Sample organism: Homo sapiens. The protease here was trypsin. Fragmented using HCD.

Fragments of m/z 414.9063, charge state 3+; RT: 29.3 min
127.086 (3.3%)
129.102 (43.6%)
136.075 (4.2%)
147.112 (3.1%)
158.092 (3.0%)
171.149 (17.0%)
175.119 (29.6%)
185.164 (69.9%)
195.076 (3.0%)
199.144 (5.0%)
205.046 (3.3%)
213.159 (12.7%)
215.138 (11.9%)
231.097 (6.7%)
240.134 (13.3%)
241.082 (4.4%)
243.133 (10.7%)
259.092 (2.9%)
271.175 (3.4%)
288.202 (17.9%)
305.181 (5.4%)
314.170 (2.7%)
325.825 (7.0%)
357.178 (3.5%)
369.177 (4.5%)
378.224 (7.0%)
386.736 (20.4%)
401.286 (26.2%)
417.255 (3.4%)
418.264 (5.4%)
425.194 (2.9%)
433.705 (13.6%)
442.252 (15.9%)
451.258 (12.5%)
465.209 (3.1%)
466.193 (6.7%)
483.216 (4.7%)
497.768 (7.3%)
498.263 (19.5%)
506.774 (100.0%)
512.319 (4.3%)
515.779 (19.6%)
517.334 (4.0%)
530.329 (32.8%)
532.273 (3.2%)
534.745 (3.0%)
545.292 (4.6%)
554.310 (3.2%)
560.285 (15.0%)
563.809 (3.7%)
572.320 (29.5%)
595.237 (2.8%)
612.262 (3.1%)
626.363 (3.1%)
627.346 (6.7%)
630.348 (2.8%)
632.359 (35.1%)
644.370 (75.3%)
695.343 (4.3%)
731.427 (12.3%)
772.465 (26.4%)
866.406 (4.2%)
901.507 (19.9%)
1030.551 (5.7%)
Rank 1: VIEEKNELIR, 0.99
Modified residues: none
Molecular formula: C54H95N15O18
Error: -0.7 ppm
Bond coverage: 9 of 9
Measured neutral mass: 1241.697 Da
What each peak is:
175.12  y1
288.20  y2
401.29  y3
530.33  y4
644.37  y5
772.47  y6
386.74  y6++
901.51  y7
451.26  y7++
1030.55  y8
515.78  y8++
572.32  y9++
213.16  b2
158.09  y1-NH3
271.18  y2-NH3
512.32  y4-H2O
626.36  y5-H2O
627.35  y5-NH3
378.22  y6-NH3++
442.25  y7-H2O++
506.77  y8-H2O++
563.81  y9-NH3++
185.16  a2
215.14  internal-IE-CO
231.10  internal-EE-CO
241.08  internal-EE-H2O
243.13  internal-IE
259.09  internal-EE
357.18  internal-NEL